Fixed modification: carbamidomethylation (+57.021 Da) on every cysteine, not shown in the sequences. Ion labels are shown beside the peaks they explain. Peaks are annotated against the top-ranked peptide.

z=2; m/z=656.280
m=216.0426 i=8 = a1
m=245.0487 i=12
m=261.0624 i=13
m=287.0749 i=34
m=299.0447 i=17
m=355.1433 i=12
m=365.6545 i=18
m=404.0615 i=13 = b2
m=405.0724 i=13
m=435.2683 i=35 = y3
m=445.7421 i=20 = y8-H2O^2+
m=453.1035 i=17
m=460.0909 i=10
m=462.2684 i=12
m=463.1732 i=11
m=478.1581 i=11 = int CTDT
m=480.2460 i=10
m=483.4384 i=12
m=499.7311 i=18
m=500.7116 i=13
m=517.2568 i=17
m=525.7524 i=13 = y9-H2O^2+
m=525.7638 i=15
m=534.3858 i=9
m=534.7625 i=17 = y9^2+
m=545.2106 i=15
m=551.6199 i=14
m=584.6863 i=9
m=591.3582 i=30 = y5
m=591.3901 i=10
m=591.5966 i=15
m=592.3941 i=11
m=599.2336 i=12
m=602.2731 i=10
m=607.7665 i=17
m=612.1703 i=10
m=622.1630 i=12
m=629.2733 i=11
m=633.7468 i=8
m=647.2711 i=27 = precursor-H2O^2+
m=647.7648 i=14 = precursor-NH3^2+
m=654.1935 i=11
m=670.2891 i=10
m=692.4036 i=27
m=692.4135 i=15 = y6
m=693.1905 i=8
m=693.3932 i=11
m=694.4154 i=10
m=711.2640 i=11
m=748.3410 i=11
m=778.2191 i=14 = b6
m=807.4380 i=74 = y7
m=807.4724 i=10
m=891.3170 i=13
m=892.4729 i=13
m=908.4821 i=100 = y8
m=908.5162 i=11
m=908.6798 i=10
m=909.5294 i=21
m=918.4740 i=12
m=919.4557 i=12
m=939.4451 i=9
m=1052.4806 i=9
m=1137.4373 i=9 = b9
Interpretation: Y(ph)CTDTGVLFR, 99%
Formula: C54H83N14O20PS
Monoisotopic mass: 1310.5366 Da
Backbone bonds with an ion: 8 of 9
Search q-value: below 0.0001
Protein match: Xaa-Pro dipeptidase (PEPD, P12955)
Protein positions: 57-66
Protein's organism: Homo sapiens
Order taken from the database: L8-F9

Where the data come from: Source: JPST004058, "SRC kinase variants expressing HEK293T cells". Origin (species): Homo sapiens. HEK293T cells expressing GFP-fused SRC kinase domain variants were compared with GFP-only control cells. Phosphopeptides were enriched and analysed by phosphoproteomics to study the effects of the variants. The digest was prepared with trypsin.